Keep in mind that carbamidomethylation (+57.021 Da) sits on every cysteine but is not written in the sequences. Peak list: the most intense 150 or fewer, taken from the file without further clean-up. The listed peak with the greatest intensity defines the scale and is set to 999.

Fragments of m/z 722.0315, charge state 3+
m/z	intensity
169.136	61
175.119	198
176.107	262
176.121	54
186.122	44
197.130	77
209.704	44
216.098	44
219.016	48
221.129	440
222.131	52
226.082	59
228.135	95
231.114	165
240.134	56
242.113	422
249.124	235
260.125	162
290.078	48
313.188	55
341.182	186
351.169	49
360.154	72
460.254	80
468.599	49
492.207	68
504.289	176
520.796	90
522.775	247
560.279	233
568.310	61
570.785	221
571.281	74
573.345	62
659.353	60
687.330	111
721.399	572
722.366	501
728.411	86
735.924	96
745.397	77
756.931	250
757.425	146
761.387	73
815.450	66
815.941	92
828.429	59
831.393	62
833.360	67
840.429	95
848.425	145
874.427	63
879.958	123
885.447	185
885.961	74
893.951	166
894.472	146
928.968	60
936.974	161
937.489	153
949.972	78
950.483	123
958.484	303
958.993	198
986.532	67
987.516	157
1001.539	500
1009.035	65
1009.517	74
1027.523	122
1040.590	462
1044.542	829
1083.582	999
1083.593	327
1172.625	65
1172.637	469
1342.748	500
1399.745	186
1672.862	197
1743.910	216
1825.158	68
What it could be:
* FTENCGIGIKPVSQEGTK[+43.0058]R: 75%
Assignments: y9+ 1044.542, y12+ 1342.748, y10+ 1172.637, a2+ 221.129, y17++ 958.484, y14++ 756.931, y9++ 522.775, b2+ 249.124, y1+ 175.119, y17++ iso1 958.993, y15+ 1672.862, y16-NH3++ 885.447, y4+ 504.289, y16++ 893.951, b2-H2O+ 231.114, y7+ 848.425, y9-NH3+ 1027.523, GIG internal 228.135, y13++ 728.411, y17-NH3++ 949.972, PV internal 197.130, y6+ 761.387, b3-H2O+ 360.154, b4+ 492.207, y7-NH3+ 831.393, y15-NH3++ 828.429, y1+ iso1 176.121, a2+ iso1 222.131, SQ internal 216.098

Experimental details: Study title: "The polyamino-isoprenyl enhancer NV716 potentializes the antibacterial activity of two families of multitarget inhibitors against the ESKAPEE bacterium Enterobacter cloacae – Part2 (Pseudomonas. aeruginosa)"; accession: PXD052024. The material is from Pseudomonas aeruginosa BWHPSA046. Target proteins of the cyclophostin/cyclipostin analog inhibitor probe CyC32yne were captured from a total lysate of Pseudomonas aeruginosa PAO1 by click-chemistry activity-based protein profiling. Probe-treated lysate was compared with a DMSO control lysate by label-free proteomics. Sample conditions: strain: PAO1; material: total cell lysate; extract: streptavidin enrichment of desthiobiotin-clicked proteins. Cleavage enzyme: trypsin. Instrument: Q Exactive Plus. Fragment peaks have been charge-reduced to 1+ wherever their charge could be determined.